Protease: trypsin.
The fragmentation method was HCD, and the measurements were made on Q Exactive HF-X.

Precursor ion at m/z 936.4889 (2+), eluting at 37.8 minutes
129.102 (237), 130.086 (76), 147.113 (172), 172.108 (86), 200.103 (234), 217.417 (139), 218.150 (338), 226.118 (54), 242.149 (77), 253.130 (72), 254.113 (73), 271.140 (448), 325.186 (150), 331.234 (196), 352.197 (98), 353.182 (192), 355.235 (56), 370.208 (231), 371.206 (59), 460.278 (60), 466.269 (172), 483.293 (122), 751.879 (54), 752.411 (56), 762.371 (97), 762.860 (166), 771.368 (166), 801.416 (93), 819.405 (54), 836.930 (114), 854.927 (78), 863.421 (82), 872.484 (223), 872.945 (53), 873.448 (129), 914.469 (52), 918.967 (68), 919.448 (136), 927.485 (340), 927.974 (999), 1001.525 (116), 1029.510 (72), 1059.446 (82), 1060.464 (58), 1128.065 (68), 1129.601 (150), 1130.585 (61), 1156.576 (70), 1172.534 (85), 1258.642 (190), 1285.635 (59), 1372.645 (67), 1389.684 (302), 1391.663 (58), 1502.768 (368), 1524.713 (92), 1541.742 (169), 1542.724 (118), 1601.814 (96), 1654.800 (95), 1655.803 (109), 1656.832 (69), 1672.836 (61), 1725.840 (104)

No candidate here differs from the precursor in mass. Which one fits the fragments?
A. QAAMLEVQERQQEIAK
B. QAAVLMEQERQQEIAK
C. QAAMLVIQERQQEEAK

Option B.

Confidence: 99%
Fragment ions: 927.97 [prec-NH3++], 271.14 [b3], 1502.77 [y12], 927.49 [prec-H2O++], 218.15 [y2], 1389.68 [y11], 129.10 [y1-H2O], 200.10 [b2], 370.21 [b4], 872.48 [y7], 331.23 [y3], 353.18 [b4-NH3], 1258.64 [y10], 147.11 [y1], 466.27 [b5-NH3], 1541.74 [b13], 762.86 [b13-NH3++], 771.37 [b13++], 1129.60 [y9], 483.29 [b5], 1001.53 [y8], 836.93 [y14++], 1655.80 [b14 isotope], 1725.84 [b15], 352.20 [b4-H2O], 762.37 [b13-H2O++], 1601.81 [y13], 1654.80 [b14], 801.42 [y13++], 1524.71 [b13-NH3], 172.11 [a2], 863.42 [b15++], 854.93 [b15-NH3++], 242.15 [internal AAV], 130.09 [y1-NH3], 254.11 [b3-NH3], 253.13 [b3-H2O], 1156.58 [b10], 1372.65 [y11-NH3], 1672.84 [y14], 460.28 [y4], 355.24 [internal AAVL], 751.88 [y12++], 819.41 [b14-NH3++]